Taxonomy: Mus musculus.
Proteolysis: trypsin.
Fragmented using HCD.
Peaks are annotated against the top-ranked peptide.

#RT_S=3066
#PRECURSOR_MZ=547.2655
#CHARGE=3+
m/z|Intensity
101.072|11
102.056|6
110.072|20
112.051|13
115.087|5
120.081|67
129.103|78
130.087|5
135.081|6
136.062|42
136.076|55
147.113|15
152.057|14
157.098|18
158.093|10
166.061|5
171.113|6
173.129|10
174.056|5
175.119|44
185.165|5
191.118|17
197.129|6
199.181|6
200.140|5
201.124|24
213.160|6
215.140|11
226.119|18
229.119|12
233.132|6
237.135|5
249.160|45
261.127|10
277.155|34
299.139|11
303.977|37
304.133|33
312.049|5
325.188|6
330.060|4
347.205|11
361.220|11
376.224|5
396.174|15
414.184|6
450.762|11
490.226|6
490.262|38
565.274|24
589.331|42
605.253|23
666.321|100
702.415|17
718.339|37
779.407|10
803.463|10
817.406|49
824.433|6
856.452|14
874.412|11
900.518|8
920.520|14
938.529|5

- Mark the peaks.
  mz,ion
175.119,y1
347.205,y3
565.274,y4
666.321,y5
779.407,y6
157.098,b2
304.133,b3
158.093,y1-NH3
129.103,a2
101.072,Q immonium

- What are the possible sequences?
  GVM(ox)LSQDNITW(diox)TAR 90%

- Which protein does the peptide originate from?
  Long-chain-fatty-acid--CoA ligase ACSBG1 (Acsbg1, Q99PU5), residues 288 to 301.

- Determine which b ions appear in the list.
  b2 and b3.

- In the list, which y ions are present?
  y1, y3, y4, y5 and y6.

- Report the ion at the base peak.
  m/z 666.321 represents y5, namely the last 5 residues (TWTAR), charge 1+.